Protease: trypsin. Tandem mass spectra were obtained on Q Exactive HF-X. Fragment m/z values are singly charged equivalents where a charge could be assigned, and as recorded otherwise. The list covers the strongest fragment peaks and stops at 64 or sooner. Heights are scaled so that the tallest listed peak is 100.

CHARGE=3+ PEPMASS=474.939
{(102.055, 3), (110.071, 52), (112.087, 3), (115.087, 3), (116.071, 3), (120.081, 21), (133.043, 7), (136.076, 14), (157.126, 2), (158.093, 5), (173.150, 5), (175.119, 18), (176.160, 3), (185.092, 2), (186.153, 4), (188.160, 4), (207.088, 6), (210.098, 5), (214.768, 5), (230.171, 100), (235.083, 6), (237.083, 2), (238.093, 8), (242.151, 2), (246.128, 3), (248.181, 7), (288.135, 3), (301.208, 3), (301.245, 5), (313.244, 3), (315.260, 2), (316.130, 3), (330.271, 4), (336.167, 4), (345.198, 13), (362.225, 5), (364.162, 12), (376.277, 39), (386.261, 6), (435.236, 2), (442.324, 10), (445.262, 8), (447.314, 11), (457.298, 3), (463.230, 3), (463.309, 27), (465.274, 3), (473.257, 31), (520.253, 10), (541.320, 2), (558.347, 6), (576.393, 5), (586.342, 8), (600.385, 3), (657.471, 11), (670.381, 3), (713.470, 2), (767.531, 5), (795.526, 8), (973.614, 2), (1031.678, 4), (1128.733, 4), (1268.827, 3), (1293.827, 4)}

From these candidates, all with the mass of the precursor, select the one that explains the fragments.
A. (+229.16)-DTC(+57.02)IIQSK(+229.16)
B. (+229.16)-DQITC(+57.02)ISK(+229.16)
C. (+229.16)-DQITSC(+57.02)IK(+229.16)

(+229.16)-DQITC(+57.02)ISK(+229.16), candidate B. The b and y ions that match come to 3 for A, 6 for B and 4 for C.

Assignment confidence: 0.98
What each peak is:
- whole tag, 230.171
- y1, 376.277
- b2, 473.257
- y2, 463.309
- b1, 345.198
- b3, 586.342
- a2, 445.262
- C(cam) immonium, 133.043
- a3, 558.347
- y3, 576.393